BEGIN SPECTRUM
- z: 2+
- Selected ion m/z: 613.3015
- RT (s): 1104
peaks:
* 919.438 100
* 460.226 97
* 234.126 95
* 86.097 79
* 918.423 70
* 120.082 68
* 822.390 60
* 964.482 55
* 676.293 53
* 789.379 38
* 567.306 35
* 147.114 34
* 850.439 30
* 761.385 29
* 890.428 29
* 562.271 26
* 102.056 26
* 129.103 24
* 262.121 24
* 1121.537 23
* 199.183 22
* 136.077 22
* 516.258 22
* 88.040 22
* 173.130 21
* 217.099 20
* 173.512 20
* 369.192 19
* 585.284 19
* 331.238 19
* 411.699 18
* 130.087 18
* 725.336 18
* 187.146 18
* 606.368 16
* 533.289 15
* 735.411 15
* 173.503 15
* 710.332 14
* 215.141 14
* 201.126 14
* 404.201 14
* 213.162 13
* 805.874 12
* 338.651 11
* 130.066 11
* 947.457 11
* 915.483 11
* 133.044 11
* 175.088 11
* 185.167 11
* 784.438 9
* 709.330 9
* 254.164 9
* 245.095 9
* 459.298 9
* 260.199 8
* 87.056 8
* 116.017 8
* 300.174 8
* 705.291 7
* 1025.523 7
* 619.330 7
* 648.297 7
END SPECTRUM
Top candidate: NFNDEFQAIK
Assignment confidence: 99%
Calculated mass: 1224.5775 Da
Precursor mass error: +8.9 ppm
Explained intensity: 36%
Protein: Clustered mitochondria protein 1 (CLU1, Q03690)
Location: 360-369
Neutral mass: 1224.588 Da
Residues the ladder does not order: N1-F2
Marked peaks: 86.097 L/I immonium, 87.056 a1, 88.040 D immonium, 102.056 E immonium, 120.082 F immonium, 129.103 y1-H2O, 130.087 y1-NH3, 147.114 y1, 234.126 a2, 245.095 b2-NH3, 260.199 y2, 262.121 b2, 331.238 y3, 459.298 y4, 606.368 y5, 735.411 y6, 850.439 y7, 947.457 y8-NH3, 964.482 y8

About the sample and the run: Origin (species): Saccharomyces cerevisiae. Freeze-dried yeast cells lysed in SDS buffer with heat and sonication, SP3 trypsin digestion; nanoflow C18 reversed-phase LC (26 min gradient) on Orbitrap Fusion, DDA, label-free (MaxQuant LFQ). Conditions of this sample: method: nano C18 LC, Orbitrap Fusion DDA, label-free. The peptides result from digestion with trypsin. Fragmentation used: HCD.